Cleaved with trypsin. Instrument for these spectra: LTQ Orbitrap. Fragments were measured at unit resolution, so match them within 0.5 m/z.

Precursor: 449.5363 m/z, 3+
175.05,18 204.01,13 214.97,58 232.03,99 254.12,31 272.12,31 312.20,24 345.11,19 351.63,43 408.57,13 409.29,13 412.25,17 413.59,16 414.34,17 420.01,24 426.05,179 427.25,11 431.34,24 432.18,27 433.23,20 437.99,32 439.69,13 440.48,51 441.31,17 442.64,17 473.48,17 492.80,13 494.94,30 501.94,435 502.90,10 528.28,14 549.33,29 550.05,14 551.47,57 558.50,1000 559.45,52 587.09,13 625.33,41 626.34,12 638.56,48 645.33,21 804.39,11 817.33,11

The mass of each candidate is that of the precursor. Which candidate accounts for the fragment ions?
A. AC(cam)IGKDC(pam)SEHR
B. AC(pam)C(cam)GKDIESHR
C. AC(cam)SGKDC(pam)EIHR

Candidate A. Count of matched b and y ions: 15 for A, 7 for B and 6 for C.

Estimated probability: 0.90
Assigned peaks:
312.20: y2
351.63: y5^2+
817.33: y6
501.94: y8^2+
558.50: y9^2+
426.05: y10^3+
232.03: b2
645.33: b6
549.33: y9-18^2+